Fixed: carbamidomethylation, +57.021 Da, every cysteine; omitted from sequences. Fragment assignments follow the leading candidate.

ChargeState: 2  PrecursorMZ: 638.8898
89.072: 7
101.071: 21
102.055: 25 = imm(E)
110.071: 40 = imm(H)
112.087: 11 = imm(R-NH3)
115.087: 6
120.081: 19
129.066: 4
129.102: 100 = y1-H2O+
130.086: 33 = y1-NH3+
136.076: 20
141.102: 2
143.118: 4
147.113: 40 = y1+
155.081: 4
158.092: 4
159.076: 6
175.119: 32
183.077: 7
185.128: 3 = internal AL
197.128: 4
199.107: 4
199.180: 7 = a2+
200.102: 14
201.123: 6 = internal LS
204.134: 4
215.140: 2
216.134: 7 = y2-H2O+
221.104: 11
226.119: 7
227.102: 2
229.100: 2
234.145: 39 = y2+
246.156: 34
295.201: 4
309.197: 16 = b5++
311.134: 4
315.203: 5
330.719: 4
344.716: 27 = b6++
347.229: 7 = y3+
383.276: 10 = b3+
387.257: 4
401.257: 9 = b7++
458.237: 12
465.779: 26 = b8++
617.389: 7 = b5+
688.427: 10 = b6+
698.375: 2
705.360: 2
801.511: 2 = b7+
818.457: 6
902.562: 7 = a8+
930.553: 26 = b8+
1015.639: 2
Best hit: LLRPHALELSK
How sure: confident
Calculated monoisotopic mass: 1275.7663 Da | Backbone bonds with an ion: 7 of 10 | Neutral mass: 1275.765 Da | Order not fixed by the main ion series: L1-R3, P4-H5

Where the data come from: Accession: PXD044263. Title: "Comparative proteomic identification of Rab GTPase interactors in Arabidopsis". The origin of the sample is Arabidopsis thaliana. Sample conditions: strain: Col-0; material: roots; treatment: naphthyl acetic acid; dose: 5 µM; time: 3 days after treatment (17 days growth); medium: 0.3x Murashige and Skoog, 1% sucrose, liquid; extract: anti-GFP co-immunoprecipitation of crosslinked microsomes. Protease: trypsin. The mass spectrometer used for acquisition was Q Exactive.